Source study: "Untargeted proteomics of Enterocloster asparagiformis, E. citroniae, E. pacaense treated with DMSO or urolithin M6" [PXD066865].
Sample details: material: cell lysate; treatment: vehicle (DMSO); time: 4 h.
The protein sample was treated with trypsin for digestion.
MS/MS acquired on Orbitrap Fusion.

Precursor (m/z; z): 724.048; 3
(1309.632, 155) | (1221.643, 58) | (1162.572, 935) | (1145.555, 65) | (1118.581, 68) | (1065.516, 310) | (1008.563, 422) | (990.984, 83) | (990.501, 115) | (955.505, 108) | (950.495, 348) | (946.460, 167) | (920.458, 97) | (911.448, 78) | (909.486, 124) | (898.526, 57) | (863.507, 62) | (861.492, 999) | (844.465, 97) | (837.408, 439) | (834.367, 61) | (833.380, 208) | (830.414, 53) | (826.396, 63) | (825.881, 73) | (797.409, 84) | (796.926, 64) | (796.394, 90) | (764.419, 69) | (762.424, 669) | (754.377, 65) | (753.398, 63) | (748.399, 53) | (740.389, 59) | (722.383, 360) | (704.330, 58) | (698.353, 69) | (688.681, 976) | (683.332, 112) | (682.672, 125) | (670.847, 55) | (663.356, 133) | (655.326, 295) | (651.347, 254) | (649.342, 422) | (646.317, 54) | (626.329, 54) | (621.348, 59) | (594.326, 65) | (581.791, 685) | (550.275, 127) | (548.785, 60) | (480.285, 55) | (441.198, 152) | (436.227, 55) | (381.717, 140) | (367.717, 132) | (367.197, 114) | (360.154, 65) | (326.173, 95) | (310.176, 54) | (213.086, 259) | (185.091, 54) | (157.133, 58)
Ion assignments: y2 +YK (310.18), y3 +G (367.20), y4 +I (480.29), y5 +N (594.33), y6 +G (651.35), y6^2+ (326.17), y7 +A (722.38), y8 +D (837.41), y9 +L (950.50), y10 +D (1065.52), y11 +P (1162.57), y11^2+ (581.79), y12 +F (1309.63), y12^2+ (655.33), b5 (436.23), b6 +N (550.28), b7 +V (649.34), b8 +L (762.42), b8^2+ (381.72), b9 +V (861.49), b10 +F (1008.56), y11-NH3 (1145.56), y12-H2O^2+ (646.32), b9-NH3 (844.47), a7 (621.35), internal PD-CO (185.09), internal PD (213.09), internal FPD (360.15), internal PDLD (441.20)
Likeliest peptide: VAGHANVLVFPDLDAGNIGYK
Probability correct: 0.99
Also possible: none in contention
Modifications: none
Elemental formula: C99H152N26O29
Theoretical neutral mass: 2169.1219 Da
Backbone bonds with an ion: 15 of 20
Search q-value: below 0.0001